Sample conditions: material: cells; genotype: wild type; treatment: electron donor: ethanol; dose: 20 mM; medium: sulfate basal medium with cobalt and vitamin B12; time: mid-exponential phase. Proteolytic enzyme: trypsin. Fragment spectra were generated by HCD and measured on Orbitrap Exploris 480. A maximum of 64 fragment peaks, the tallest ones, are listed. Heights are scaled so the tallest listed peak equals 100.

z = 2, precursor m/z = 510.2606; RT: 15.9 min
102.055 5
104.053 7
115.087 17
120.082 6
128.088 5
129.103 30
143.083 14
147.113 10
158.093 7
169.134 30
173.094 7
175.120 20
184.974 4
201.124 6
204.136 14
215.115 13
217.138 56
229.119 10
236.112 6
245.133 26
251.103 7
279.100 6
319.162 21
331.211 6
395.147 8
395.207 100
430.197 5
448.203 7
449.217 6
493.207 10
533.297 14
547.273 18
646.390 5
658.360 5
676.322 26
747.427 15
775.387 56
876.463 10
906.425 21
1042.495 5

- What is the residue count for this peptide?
  9 amino acid residues.

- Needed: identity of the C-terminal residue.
  Lysine, K.

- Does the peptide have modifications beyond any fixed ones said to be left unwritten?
  Yes (deamidation on N7).

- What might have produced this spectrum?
  IMVEVEN[Deamidated]GK
P(correct): 99%

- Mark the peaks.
  102.055 imm E, 104.053 imm M, 129.103 y1-H2O, 147.113 y1, 201.124 int(VE-CO), 204.136 y2, 217.138 a2, 229.119 int(VE), 245.133 b2, 319.162 y3, 430.197 y4-H2O, 448.203 y4, 547.273 y5, 676.322 y6, 775.387 y7, 906.425 y8

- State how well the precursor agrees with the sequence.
  theoretical_mz=510.2575; error=+6.0 ppm.

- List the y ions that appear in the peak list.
  y1, y2, y3, y4, y5, y6, y7 and y8.